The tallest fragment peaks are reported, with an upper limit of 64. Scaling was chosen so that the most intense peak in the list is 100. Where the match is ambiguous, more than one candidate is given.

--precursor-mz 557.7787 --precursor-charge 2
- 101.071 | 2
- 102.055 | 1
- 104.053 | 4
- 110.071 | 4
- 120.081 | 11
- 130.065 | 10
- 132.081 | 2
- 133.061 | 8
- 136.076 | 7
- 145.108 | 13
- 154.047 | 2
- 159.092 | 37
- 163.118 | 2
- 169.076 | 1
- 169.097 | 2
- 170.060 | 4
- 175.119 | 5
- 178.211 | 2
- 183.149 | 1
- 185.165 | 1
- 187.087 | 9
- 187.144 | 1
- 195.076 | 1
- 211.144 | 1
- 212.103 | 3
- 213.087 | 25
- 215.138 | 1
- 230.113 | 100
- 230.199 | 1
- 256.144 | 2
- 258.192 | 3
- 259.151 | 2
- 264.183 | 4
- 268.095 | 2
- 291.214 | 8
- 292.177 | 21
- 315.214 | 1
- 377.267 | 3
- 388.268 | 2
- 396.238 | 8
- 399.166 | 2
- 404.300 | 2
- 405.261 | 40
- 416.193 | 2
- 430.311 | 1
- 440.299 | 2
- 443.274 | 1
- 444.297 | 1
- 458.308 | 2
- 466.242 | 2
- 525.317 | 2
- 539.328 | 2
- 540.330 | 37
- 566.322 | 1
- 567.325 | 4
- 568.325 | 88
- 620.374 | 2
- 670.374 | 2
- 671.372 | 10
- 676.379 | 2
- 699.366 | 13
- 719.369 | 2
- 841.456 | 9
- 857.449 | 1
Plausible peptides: {"[+144.1021]-FLYMWPN": 0.98}
Modifications: an iTRAQ 4-plex tag on the N-terminus; Elemental formula: C53[13C]3H75N10[15N]O11S; Precursor error: -1.0 ppm; Intensity explained: 78%; Backbone bonds with an ion: 6 of 6; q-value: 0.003; Protein: Methylcrotonoyl-CoA carboxylase beta chain, mitochondrial (Mccc2, Q3ULD5); Precursor neutral mass: 1113.543 Da; Termini: one end was not made by the enzyme; Residues the ladder does not order: none
What each peak is:
133.06 y1
230.11 y2
416.19 y3
292.18 b1
405.26 b2
568.33 b3
699.37 b4
212.10 y2-18
213.09 y2-17
399.17 y3-17
264.18 a1
377.27 a2
540.33 a3
671.37 a4
104.05 imm. M
120.08 imm. F
136.08 imm. Y
159.09 imm. W
145.11 intact tag

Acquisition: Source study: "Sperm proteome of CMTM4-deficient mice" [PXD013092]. Origin (species): Mus musculus. Recorded for this sample: material: sperm; itraq mix: Cmtm4 knockout and wild type. Proteolysis: trypsin. Tandem mass spectra were obtained on Q Exactive.